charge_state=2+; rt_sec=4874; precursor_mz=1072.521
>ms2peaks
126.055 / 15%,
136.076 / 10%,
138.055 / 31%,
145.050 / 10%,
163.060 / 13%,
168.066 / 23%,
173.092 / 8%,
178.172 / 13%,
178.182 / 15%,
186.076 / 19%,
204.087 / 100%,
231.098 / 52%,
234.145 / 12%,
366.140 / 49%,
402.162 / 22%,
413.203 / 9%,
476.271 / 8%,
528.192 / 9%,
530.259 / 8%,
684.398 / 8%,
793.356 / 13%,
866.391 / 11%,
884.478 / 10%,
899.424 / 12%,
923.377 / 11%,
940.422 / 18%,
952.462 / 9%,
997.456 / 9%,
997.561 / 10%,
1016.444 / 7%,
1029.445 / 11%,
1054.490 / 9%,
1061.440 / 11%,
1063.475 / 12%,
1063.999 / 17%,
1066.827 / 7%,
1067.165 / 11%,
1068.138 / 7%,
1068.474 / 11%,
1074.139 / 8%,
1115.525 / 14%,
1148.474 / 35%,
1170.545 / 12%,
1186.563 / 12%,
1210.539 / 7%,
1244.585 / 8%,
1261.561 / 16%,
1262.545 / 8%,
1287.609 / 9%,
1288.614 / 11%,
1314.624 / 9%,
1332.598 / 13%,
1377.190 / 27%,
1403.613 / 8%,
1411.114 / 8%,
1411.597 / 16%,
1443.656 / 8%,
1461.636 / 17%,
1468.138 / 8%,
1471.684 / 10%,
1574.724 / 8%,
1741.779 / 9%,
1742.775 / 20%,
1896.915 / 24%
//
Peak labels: {"234.145": "y(2)", "476.271": "y(4)", "952.462": "y(8)", "1115.525": "y(9)", "1186.563": "y(10)", "1314.624": "y(11)", "413.203": "b(4)-NH3", "1063.999": "precursor-NH3^2", "136.076": "imm(Y)"}
Interpretation: QTTVANSQQAYQ(deam)EAFEISK [moderate, 80%]
Precursor neutral mass: 2143.027 Da

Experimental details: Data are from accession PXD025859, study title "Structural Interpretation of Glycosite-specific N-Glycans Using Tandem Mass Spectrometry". Sample details: organism: Mus musculus; material: brain; treatment: sialidase. The digestion used trypsin. Instrument and fragmentation method: Orbitrap Fusion Lumos, HCD.